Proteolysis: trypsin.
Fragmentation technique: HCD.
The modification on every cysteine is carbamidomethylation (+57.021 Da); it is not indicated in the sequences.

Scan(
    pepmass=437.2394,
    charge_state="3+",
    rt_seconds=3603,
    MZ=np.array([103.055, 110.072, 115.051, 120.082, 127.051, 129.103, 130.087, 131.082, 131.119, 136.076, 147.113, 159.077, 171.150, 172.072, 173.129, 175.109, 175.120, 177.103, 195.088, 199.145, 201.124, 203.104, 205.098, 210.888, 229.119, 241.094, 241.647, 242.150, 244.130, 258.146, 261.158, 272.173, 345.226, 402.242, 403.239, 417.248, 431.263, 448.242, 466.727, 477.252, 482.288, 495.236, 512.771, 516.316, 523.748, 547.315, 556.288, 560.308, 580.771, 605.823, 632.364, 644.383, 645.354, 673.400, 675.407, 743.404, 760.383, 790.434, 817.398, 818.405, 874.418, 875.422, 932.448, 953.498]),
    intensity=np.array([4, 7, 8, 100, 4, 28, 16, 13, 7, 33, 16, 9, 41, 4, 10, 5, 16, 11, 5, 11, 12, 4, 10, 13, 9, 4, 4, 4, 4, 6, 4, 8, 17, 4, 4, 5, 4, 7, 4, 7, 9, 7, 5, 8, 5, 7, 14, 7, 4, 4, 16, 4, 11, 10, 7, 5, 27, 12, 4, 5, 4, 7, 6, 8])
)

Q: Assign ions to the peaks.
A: 129.103 y1-H2O | 130.087 y1-NH3 | 136.076 immonium Y | 147.113 y1 | 171.150 a2 | 199.145 b2 | 258.146 y2-H2O | 448.242 y4 | 477.252 y8++ | 512.771 y9++ | 547.315 y5 | 556.288 y10++ | 605.823 y11++ | 675.407 y6 | 790.434 y7 | 953.498 y8

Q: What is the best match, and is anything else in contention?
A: VVSAYDKVTAEK
P(correct): 99%
Other candidates: n/a